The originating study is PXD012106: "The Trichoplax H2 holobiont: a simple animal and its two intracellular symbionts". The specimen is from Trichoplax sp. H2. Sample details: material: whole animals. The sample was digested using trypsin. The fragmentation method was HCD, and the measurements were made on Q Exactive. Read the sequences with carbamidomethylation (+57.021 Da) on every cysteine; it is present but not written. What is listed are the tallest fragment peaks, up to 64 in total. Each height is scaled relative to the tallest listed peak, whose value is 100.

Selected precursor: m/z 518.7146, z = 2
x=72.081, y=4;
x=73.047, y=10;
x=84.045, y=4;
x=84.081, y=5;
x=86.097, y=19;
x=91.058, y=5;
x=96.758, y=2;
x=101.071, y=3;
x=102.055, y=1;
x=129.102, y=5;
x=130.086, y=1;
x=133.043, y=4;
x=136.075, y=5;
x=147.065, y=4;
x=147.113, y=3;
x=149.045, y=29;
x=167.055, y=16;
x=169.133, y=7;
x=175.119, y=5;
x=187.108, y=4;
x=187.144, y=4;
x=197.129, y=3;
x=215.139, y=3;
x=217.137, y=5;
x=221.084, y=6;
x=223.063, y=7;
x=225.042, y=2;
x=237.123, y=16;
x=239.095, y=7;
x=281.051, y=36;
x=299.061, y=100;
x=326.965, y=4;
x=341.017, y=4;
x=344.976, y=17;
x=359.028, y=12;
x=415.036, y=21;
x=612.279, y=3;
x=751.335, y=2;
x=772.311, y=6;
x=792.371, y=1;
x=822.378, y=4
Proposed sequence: TYCGFCTK
Match probability: 90%
Mods: only the fixed ones | Calculated mass: 1035.4154 Da | Mass error: -0.7 ppm | Cleavages seen: 3 of 7 | Protein: Glutaredoxin domain-containing protein (TRIADDRAFT_25696, B3RWG2) | Location: 25-32 | Order not fixed by the main ion series: T1-Y2, G4-T7
Fragment matches:
147.113: y1
612.279: y5
772.311: y6
129.102: y1-18
130.086: y1-17
237.123: a2
84.081: imm K-17
133.043: imm C(cam)
136.075: imm Y